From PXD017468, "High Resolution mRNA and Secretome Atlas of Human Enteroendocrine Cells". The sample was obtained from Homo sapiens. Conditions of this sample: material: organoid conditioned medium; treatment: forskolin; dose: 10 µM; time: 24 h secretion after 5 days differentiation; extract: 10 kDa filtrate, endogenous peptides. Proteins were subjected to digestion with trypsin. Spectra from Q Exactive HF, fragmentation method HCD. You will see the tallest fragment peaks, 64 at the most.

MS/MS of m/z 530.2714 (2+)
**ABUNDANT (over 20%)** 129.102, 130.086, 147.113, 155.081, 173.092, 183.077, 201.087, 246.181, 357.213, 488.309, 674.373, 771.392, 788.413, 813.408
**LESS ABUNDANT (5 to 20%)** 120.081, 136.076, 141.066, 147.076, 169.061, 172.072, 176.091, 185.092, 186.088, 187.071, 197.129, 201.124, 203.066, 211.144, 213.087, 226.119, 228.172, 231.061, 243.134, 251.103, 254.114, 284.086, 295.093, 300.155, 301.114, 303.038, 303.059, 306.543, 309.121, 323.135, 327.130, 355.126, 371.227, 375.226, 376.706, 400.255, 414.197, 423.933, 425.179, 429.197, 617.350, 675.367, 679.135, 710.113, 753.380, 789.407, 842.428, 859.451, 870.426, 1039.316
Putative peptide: EAANGELEVK
Estimated probability: 0.99
Could also be: -
Chemical formula: C44H74N12O18; Theoretical neutral mass: 1058.5244 Da; Bond coverage: 8 of 9; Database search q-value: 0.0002; Protein's organism: Homo sapiens; Termini: one end was not made by the enzyme; Stretches of unproven order: E1-A2
Peak labels: y1 at 147.113, y2 at 246.181, y3 at 375.226, y4 at 488.309, y5 at 617.350, y6 at 674.373, y7 at 788.413, y8 at 859.451, b2 at 201.087, y1-H2O at 129.102, y1-NH3 at 130.086, y2-H2O at 228.172, y3-H2O at 357.213, y7-NH3 at 771.392, y8-NH3 at 842.428, b2-H2O at 183.077, b3-H2O at 254.114, b5-H2O at 425.179, a2 at 173.092, int GE-H2O at 169.061, int NG at 172.072, int AN at 186.088, int GE at 187.071, int EL at 243.134, int GEL at 300.155, int NGE at 301.114, int NGEL at 414.197, int GELE at 429.197